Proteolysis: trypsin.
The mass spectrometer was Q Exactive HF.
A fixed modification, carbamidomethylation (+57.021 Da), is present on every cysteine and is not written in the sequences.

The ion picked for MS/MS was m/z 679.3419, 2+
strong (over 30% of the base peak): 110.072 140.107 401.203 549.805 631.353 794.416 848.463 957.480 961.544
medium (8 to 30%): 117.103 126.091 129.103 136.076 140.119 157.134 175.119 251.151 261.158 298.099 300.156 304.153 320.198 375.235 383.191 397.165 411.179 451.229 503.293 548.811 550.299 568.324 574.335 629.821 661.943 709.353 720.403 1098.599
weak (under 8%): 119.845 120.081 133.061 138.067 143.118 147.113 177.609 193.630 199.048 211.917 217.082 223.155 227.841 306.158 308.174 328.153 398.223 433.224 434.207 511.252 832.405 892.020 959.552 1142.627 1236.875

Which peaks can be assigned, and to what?
y1 +R = 175.12; y3 +TV = 375.24; y4 +Q = 503.29; y5 +A = 574.34; y6 +G = 631.35; y7 +Y = 794.42; y8 +Y = 957.48; b2 +TD = 217.08; b3 +K[Propionyl] = 401.20; b3-H2O = 383.19; K[Propionyl]YY internal = 511.25; imm Y = 136.08

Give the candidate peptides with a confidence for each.
TDK[Propionyl]YYGAQTVR - 90%

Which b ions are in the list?
b2 and b3.

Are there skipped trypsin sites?
Zero.

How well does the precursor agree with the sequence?
The calculated m/z equals 679.3410; accordingly, the error equals +1.4 ppm.

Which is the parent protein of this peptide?
Fumarate hydratase, mitochondrial (Fh, P97807), residues 61 to 71.